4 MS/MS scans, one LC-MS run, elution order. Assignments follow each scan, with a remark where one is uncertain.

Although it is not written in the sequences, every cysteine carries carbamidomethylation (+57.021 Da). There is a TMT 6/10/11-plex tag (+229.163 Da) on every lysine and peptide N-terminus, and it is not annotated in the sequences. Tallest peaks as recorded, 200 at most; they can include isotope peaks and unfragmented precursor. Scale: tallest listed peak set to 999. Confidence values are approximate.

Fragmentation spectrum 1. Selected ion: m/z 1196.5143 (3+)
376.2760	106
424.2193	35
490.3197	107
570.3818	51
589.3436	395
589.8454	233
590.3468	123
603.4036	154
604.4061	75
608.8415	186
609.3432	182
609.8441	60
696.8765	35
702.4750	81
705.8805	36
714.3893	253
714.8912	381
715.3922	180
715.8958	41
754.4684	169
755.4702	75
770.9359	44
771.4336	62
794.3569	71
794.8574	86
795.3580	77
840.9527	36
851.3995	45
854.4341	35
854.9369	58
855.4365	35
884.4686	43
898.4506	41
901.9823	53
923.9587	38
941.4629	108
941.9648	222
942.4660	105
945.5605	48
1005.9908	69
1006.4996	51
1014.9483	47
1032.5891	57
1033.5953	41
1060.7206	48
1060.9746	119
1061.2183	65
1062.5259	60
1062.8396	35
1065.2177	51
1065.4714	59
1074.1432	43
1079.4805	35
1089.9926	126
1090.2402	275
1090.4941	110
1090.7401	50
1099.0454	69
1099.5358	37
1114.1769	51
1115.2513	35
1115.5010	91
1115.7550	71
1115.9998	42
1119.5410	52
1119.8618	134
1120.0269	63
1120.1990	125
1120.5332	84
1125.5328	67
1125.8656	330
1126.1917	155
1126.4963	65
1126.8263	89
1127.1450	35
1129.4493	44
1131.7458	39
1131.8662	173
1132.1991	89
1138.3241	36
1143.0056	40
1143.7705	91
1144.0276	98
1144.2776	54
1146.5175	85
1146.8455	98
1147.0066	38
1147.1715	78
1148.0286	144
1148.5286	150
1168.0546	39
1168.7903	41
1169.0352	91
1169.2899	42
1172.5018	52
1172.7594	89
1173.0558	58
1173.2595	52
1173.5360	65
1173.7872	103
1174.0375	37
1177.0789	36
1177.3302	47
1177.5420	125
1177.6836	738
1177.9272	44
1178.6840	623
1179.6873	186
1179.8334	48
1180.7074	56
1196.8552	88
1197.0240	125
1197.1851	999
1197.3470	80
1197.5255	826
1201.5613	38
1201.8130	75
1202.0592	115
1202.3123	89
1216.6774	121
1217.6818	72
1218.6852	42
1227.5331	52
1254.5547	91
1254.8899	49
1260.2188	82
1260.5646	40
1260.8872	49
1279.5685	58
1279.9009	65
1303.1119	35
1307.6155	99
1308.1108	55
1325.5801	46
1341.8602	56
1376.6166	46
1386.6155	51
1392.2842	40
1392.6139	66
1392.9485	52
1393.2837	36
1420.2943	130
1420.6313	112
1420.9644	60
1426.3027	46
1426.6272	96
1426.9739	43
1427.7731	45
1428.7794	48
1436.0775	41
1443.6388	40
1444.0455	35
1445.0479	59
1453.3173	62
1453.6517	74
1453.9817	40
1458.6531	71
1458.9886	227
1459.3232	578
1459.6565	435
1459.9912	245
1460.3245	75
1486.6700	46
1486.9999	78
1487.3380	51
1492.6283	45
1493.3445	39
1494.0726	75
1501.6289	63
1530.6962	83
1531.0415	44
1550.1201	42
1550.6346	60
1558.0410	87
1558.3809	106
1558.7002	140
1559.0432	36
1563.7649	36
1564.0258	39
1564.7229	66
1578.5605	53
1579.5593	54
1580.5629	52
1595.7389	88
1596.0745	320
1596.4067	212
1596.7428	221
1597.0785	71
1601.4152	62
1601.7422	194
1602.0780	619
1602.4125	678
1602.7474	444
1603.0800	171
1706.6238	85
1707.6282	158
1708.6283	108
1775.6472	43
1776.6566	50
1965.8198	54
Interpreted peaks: y1 at 376.2760; y2 at 490.3197; y3 at 603.4036; y4 at 702.4750; y6 at 945.5605; y7 at 1032.5891; y9 at 1216.6774; y9 2+ at 608.8415; y11 at 1427.7731; y11 2+ at 714.3893; y12 2+ at 770.9359; y13 2+ at 854.4341; y15 2+ at 941.4629; y18 2+ at 1119.5410; b11 at 1578.5605; b12 at 1706.6238; y11-NH3 2+ at 705.8805; y19-NH3 2+ at 1168.0546; b13-H2O at 1775.6472; y3 M+1 at 604.4061; y9 2+ M+1 at 609.3432; y9 2+ M+2 at 609.8441; y11 2+ M+1 at 714.8912; y11 2+ M+2 at 715.3922; y11 2+ M+3 at 715.8958; y12 2+ M+1 at 771.4336; y13 2+ M+1 at 854.9369; y13 2+ M+2 at 855.4365; y15 2+ M+1 at 941.9648; y15 2+ M+2 at 942.4660; y7 M+1 at 1033.5953; y9 M+1 at 1217.6818; y9 M+2 at 1218.6852; y11 M+1 at 1428.7794; b11 M+1 at 1579.5593; b11 M+2 at 1580.5629; b12 M+1 at 1707.6282; b12 M+2 at 1708.6283; b13-H2O M+1 at 1776.6566
Matches:
1. SSGYDS(+79.97)S(+79.97)YNDLQSSS(+79.97)LPNPSSNEVLNK | very low, 25%
2. SS(+79.97)GYDS(+79.97)SYNDLQSSS(+79.97)LPNPSSNEVLNK | very low, 15%
3. SSGY(+79.97)DS(+79.97)SYNDLQSSS(+79.97)LPNPSSNEVLNK | very low, 10%
4. SSGYDS(+79.97)SY(+79.97)NDLQSSS(+79.97)LPNPSSNEVLNK | very low, 5%
5. something unlisted | low, 45%

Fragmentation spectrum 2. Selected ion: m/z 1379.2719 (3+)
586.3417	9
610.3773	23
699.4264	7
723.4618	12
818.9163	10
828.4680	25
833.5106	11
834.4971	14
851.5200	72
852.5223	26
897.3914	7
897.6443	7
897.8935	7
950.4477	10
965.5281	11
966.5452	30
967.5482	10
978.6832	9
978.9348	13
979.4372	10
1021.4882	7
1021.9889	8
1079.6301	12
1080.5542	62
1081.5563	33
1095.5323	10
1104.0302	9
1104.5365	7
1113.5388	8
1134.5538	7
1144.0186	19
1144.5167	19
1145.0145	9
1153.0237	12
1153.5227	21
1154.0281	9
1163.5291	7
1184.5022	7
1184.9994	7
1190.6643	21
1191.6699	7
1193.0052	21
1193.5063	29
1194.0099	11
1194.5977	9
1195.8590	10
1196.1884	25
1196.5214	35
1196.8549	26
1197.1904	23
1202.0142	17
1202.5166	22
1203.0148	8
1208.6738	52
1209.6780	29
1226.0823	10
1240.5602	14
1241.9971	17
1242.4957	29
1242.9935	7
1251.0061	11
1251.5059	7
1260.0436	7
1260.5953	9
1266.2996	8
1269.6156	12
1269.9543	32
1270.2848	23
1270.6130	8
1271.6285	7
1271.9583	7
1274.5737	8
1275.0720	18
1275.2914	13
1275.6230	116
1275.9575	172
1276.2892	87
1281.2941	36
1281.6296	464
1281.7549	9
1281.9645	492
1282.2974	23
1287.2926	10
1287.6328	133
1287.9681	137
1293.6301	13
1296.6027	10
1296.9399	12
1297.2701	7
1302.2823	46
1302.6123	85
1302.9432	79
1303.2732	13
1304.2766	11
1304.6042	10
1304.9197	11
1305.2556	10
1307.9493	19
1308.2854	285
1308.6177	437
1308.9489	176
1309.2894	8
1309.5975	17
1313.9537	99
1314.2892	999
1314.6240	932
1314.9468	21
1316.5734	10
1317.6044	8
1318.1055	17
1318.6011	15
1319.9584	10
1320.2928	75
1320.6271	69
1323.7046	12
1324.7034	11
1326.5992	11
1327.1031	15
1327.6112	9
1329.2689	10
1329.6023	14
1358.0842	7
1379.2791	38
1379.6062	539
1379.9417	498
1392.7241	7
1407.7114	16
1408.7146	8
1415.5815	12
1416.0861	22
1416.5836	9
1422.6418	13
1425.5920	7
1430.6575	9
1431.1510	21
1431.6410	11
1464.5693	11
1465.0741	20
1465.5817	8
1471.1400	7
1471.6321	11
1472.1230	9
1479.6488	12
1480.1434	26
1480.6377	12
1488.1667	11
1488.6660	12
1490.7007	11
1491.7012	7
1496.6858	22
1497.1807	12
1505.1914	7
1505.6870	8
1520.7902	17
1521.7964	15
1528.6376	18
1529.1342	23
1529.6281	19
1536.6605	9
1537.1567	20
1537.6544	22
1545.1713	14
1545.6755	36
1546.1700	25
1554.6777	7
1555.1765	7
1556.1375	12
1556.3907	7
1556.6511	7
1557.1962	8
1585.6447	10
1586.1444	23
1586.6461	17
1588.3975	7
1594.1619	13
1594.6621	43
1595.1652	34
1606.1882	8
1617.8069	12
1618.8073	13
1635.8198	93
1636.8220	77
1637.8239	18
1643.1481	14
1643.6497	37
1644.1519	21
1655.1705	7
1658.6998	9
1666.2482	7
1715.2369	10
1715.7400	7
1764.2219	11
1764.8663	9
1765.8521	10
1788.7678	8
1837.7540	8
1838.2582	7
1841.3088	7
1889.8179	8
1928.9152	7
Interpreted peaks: y3 at 610.3773; y4 at 723.4618; y5 at 851.5200; y6 at 966.5452; y7 at 1079.6301; y8 at 1208.6738; y9 at 1323.7046; y10 at 1490.7007; y17 2+ at 1251.0061; y22 2+ at 1528.6376; y23 2+ at 1586.1444; b3 at 586.3417; b4 at 699.4264; b5 at 828.4680; b6 at 965.5281; b7 at 1080.5542; b8 at 1194.5977; b10 at 1407.7114; b11 at 1520.7902; b12 at 1635.8198; b13 at 1764.8663; b15 2+ at 1021.4882; b21 2+ at 1464.5693; b23 2+ at 1585.6447; b24 2+ at 1643.1481; y5-H2O at 833.5106; y5-NH3 at 834.4971; y8-H2O at 1190.6643; y10-H3PO4 at 1392.7241; y17-H3PO4 2+ at 1202.0142; y17-H2O 2+ at 1241.9971; y17-NH3 2+ at 1242.4957; y22-H3PO4 2+ at 1479.6488; y23-H3PO4 2+ at 1537.1567; b12-H2O at 1617.8069; b12-NH3 at 1618.8073; b19-H3PO4 2+ at 1274.5737; b21-H3PO4 2+ at 1415.5815; b23-H3PO4 2+ at 1536.6605; b24-H3PO4 2+ at 1594.1619; prec 3+ at 1379.2791; y5 M+1 at 852.5223; y6 M+1 at 967.5482; b15 2+ M+1 at 1021.9889; b7 M+1 at 1081.5563; y8-H2O M+1 at 1191.6699; y17-H3PO4 2+ M+1 at 1202.5166; y17-H3PO4 2+ M+2 at 1203.0148; y8 M+1 at 1209.6780; y17-NH3 2+ M+1 at 1242.9935; y17 2+ M+1 at 1251.5059; b19-H3PO4 2+ M+1 at 1275.0720; y9 M+1 at 1324.7034; b10 M+1 at 1408.7146; b21-H3PO4 2+ M+1 at 1416.0861; b21-H3PO4 2+ M+2 at 1416.5836; b21 2+ M+1 at 1465.0741; b21 2+ M+2 at 1465.5817; y22-H3PO4 2+ M+1 at 1480.1434; y22-H3PO4 2+ M+2 at 1480.6377; y10 M+1 at 1491.7012; b11 M+1 at 1521.7964; y22 2+ M+1 at 1529.1342; y22 2+ M+2 at 1529.6281; y23-H3PO4 2+ M+1 at 1537.6544; y23 2+ M+1 at 1586.6461; b24-H3PO4 2+ M+1 at 1594.6621; b24-H3PO4 2+ M+2 at 1595.1652; b12 M+1 at 1636.8220; b12 M+2 at 1637.8239; b24 2+ M+1 at 1643.6497; b24 2+ M+2 at 1644.1519
Matches:
1. ELNLEHDNNVLDEYNS(+79.97)RNS(+79.97)S(+79.97)DEIDQIFSK | medium, 65%
2. ELNLEHDNNVLDEY(+79.97)NS(+79.97)RNSS(+79.97)DEIDQIFSK | very low, 15%
3. ELNLEHDNNVLDEY(+79.97)NSRNS(+79.97)S(+79.97)DEIDQIFSK | very low, 10%
4. ELNLEHDNNVLDEY(+79.97)NS(+79.97)RNS(+79.97)SDEIDQIFSK | very low, 5%
Protein match: Uncharacterized protein (PF3D7_1014900, Q8IJP6) | Residues: 409-437

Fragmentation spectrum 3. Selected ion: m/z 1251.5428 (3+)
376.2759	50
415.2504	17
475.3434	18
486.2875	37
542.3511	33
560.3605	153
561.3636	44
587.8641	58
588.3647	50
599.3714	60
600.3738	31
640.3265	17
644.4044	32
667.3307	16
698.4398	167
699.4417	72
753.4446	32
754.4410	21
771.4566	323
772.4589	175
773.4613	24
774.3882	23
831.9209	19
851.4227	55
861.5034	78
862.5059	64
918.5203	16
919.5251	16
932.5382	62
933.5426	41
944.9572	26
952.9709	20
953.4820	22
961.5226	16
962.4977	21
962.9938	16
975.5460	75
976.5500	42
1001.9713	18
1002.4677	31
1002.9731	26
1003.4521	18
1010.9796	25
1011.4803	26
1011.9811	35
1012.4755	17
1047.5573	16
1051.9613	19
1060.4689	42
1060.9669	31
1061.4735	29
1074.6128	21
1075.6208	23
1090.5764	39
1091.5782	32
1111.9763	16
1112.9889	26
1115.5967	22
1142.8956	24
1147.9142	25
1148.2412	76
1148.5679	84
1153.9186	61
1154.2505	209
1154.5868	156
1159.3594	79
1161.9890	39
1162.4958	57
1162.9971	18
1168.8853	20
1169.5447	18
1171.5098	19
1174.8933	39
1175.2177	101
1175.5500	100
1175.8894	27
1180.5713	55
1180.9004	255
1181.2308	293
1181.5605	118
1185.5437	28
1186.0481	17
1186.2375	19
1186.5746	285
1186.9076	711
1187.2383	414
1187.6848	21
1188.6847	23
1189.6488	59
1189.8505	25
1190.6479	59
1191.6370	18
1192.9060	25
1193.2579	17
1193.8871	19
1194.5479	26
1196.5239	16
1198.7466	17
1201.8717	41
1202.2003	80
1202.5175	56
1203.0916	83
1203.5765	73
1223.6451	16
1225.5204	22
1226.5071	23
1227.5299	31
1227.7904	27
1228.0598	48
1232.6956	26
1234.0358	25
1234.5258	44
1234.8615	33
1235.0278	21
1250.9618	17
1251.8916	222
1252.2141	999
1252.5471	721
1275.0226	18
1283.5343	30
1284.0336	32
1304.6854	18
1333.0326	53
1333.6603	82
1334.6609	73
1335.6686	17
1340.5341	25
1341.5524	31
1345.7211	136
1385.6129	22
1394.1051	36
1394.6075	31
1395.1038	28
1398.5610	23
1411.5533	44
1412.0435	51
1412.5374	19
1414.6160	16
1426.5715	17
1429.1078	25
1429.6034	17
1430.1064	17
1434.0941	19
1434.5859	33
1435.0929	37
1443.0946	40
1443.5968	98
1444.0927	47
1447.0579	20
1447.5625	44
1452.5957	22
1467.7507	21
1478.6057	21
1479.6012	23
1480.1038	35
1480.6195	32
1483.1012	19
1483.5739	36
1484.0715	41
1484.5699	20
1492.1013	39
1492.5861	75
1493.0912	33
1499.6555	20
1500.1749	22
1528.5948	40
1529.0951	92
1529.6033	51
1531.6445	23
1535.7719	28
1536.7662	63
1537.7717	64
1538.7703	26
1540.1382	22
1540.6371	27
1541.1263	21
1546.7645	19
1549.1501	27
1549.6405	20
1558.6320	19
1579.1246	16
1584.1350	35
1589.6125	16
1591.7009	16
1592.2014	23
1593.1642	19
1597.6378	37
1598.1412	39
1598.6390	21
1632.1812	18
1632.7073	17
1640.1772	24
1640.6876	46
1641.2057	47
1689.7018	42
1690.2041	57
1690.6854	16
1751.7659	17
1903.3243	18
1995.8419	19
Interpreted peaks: y1 at 376.2759; y3 at 560.3605; y5 at 771.4566; y6 at 918.5203; y7 at 975.5460; y8 at 1090.5764; y10 at 1333.6603; y10 2+ at 667.3307; y12 at 1546.7645; b2 at 415.2504; b3 at 486.2875; b4 at 599.3714; b5 at 698.4398; b6 at 861.5034; b7 at 932.5382; y3-H2O at 542.3511; y5-H2O at 753.4446; b9-H3PO4 at 1115.5967; y3 M+1 at 561.3636; b4 M+1 at 600.3738; b5 M+1 at 699.4417; y5-H2O M+1 at 754.4410; y5 M+1 at 772.4589; y5 M+2 at 773.4613; b6 M+1 at 862.5059; y6 M+1 at 919.5251; b7 M+1 at 933.5426; y7 M+1 at 976.5500; y8 M+1 at 1091.5782; y10 M+1 at 1334.6609; y10 M+2 at 1335.6686
Matches:
1. NAALVYAS(+79.97)NNGM(+15.99)S(+79.97)S(+79.97)NLNNVNEDGFPNPSK | medium, 80%
2. something unlisted | very low, 20%

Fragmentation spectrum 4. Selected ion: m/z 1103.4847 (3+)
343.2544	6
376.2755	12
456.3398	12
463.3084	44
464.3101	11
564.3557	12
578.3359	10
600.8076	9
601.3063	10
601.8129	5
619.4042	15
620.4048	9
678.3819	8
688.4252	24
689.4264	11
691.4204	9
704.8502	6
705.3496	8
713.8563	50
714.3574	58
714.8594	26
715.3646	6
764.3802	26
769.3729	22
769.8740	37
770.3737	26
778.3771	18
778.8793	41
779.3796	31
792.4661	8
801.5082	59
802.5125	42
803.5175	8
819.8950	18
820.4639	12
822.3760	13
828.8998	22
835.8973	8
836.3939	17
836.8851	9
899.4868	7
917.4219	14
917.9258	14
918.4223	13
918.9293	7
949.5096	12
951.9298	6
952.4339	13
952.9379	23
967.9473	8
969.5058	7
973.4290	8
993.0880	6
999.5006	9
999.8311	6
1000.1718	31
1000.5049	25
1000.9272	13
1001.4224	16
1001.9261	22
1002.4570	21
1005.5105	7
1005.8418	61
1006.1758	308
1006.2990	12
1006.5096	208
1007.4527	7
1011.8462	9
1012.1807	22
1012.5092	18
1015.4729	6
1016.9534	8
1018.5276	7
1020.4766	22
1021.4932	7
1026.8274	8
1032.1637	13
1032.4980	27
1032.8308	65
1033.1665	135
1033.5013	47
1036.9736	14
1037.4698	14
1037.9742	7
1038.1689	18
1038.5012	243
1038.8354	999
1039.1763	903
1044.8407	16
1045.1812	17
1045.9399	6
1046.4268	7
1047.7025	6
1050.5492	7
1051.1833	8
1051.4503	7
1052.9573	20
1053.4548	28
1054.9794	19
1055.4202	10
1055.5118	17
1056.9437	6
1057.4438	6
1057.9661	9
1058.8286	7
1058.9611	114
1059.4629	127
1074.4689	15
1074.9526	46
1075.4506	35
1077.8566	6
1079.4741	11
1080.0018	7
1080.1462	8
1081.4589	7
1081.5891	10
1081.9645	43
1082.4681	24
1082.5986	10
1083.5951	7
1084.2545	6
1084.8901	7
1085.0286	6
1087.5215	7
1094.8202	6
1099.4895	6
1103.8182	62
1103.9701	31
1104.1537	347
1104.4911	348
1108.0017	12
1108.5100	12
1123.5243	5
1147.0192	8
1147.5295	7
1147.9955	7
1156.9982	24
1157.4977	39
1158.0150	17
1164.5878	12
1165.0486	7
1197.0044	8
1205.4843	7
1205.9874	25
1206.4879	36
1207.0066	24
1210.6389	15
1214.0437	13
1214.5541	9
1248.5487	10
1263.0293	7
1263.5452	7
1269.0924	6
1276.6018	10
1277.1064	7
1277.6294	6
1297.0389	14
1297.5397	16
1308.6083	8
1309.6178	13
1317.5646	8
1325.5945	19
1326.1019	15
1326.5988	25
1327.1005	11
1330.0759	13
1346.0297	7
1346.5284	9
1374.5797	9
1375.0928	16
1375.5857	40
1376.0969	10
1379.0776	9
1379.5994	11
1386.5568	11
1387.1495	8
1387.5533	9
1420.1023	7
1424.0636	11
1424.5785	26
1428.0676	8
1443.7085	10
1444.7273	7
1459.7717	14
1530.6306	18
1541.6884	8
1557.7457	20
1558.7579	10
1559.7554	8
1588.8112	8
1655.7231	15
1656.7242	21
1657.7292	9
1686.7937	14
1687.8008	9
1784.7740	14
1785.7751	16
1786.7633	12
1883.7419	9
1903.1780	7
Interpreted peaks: y1 at 376.2755; y2 at 463.3084; y3 at 578.3359; y4 at 691.4204; y5 at 820.4639; y6 at 949.5096; y8 2+ at 600.8076; y10 2+ at 713.8563; y11 2+ at 778.3771; y12 2+ at 835.8973; y13 2+ at 917.4219; y14 2+ at 1000.9272; y17 2+ at 1205.4843; b1 at 343.2544; b2 at 456.3398; b3 at 619.4042; b5 at 899.4868; b8 at 1308.6083; y10-H2O 2+ at 704.8502; y10-NH3 2+ at 705.3496; y11-H2O 2+ at 769.3729; y14-H3PO4 2+ at 951.9298; b4-H3PO4 at 688.4252; b5-H3PO4 at 801.5082; b7-H3PO4 at 1081.5891; b8-H3PO4 at 1210.6389; b11-H3PO4 at 1655.7231; b12-H3PO4 at 1784.7740; b15-H3PO4 2+ at 1074.4689; b20-H3PO4 2+ at 1374.5797; y2 M+1 at 464.3101; y8 2+ M+1 at 601.3063; y8 2+ M+2 at 601.8129; b3 M+1 at 620.4048; b4-H3PO4 M+1 at 689.4264; y10 2+ M+1 at 714.3574; y10 2+ M+2 at 714.8594; y10 2+ M+3 at 715.3646; y11-H2O 2+ M+1 at 769.8740; y11-H2O 2+ M+2 at 770.3737; b5-H3PO4 M+1 at 802.5125; b5-H3PO4 M+2 at 803.5175; y13 2+ M+1 at 917.9258; y13 2+ M+2 at 918.4223; y13 2+ M+3 at 918.9293; y14 2+ M+1 at 1001.4224; y14 2+ M+2 at 1001.9261; b7-H3PO4 M+1 at 1082.5986; b7-H3PO4 M+2 at 1083.5951; b8 M+1 at 1309.6178; b20-H3PO4 2+ M+1 at 1375.0928; b20-H3PO4 2+ M+2 at 1375.5857; b20-H3PO4 2+ M+3 at 1376.0969; b11-H3PO4 M+1 at 1656.7242; b11-H3PO4 M+2 at 1657.7292; b12-H3PO4 M+1 at 1785.7751; b12-H3PO4 M+2 at 1786.7633
Matches:
1. LLYS(+79.97)IS(+79.97)LES(+79.97)YDEPEHNEELDSK | fairly high, 85%
2. something unlisted | very low, 15%
Modifications: phosphorylation on S4, phosphorylation on S6 and phosphorylation on S9 | Precursor error: +1.6 ppm | Bonds covered: 16 of 21 | Protein match: START domain-containing protein (PF3D7_0911100, Q8I341) | Residues: 1143-1164 | Order not shown by the fragments: S4-I5, S6-E8, P13-E14, H15-N16

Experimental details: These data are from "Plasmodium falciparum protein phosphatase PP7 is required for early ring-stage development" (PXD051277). The sample was taken from Plasmodium falciparum 3D7. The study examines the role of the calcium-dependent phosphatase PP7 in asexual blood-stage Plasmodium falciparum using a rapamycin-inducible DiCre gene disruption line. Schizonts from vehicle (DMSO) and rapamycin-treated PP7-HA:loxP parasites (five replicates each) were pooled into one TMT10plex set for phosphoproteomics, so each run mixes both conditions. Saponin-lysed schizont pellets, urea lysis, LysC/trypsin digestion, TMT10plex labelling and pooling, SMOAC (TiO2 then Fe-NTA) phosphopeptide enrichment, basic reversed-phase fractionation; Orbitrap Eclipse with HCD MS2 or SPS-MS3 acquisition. Enzyme used for proteolysis: trypsin. The spectra come from Orbitrap Eclipse, and fragmentation was by CID.